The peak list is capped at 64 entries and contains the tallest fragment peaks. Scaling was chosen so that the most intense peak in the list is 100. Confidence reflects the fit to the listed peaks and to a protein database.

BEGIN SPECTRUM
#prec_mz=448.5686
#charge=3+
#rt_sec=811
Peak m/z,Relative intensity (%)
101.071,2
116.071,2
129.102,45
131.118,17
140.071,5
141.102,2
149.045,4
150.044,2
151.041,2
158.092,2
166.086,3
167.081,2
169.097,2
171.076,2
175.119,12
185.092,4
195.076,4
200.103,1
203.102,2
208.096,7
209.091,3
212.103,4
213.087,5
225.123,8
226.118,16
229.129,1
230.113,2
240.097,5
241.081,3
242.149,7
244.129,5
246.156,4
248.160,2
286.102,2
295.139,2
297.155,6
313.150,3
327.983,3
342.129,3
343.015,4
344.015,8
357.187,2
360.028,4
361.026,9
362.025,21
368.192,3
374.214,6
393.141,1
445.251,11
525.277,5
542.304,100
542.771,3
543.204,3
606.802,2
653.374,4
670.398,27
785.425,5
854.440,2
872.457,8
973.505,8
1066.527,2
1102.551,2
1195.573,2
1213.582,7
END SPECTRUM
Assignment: IQETSDKPAQAR
Certainty: confident, 99%
Mods: none
Calculated mass: 1342.6841 Da
Error: -0.1 ppm
Share of listed intensity explained: 54%
Bonds covered: 10 of 11
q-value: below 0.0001
Protein: DUF5626 domain-containing protein (BG04_6020, A0A0B6A940)
Protein positions: 224-235
Protein's organism: Priestia megaterium
Neutral mass: 1342.684 Da
Annotated peaks: imm(Q) = 101.071, internal PA-CO = 141.102, y1-NH3 = 158.092, internal PA = 169.097, y1 = 175.119, internal AQ = 200.103, b2-NH3 = 225.123, y2-NH3 = 229.129, b2 = 242.149, internal DK = 244.129, y2 = 246.156, internal PAQ = 297.155, y3-NH3 = 357.187, internal PAQA = 368.192, y3 = 374.214, y4 = 445.251, y5-NH3 = 525.277, y5 = 542.304, y10-H2O^2+ = 542.771, y11-H2O^2+ = 606.802, y6-NH3 = 653.374, y6 = 670.398, y7 = 785.425, y8-H2O = 854.440, y8 = 872.457, y9 = 973.505, y10 = 1102.551, y11-NH3 = 1213.582

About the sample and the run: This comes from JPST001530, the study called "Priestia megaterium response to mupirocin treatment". Sample: Priestia megaterium NBRC 15308 = ATCC 14581. The sample: strain: NBRC 15308 (ATCC 14581). Protease used: trypsin. Acquisition instrument: Q Exactive.